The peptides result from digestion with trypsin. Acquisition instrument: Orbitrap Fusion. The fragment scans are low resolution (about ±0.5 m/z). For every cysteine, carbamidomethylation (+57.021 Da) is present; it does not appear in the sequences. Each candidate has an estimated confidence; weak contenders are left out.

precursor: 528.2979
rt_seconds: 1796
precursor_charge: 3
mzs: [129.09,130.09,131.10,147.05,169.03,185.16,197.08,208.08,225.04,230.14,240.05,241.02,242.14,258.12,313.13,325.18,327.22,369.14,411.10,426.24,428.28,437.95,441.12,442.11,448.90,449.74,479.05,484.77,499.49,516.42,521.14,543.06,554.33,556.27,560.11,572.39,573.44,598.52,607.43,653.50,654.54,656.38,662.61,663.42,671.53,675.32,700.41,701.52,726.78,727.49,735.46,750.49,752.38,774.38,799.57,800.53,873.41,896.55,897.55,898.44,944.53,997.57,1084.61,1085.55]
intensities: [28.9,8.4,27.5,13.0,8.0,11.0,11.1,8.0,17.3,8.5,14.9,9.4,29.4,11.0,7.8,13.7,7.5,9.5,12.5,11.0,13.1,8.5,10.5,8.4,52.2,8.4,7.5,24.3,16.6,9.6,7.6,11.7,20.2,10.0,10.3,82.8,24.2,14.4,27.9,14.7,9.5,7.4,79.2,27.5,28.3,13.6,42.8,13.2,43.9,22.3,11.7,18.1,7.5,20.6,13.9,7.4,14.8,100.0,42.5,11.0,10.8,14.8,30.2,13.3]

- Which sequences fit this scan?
  LQQESTPVKPSAGLK
P(correct): 99%

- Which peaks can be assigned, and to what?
  y1 = 147.05 | y6 = 572.39 | y7 = 700.41 | y8 = 799.57 | y9 = 896.55 | y9^2+ = 448.90 | y10 = 997.57 | y10^2+ = 499.49 | y11 = 1084.61 | y11^2+ = 543.06 | y12^2+ = 607.43 | y13^2+ = 671.53 | y14^2+ = 735.46 | b2 = 242.14 | b13^2+ = 662.61 | y1-18 = 129.09 | y6-18 = 554.33 | b13-18^2+ = 653.50 | b11^2+ or y12-18^2+ = 598.52 | y6 M+1 = 573.44 | y7 M+1 = 701.52 | y8 M+1 = 800.53 | y9 M+1 = 897.55 | y11 M+1 = 1085.55

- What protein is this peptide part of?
  (thale cress) hypothetical protein (AT9943_LOCUS16530, A0A7G2F229), residues 562 to 576; number of other genes with the same peptide: 5.

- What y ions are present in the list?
  y1, y6, y7, y8, y9, y10, y11, y12, y13 and y14.

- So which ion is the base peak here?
  The annotation at m/z 896.55 is y9, which stands for the last 9 residues (PVKPSAGLK), charge 1+.

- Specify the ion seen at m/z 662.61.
  That's b13^2+ at m/z 662.61, in other words the first 13 residues (LQQESTPVKPSAG), charge 2+.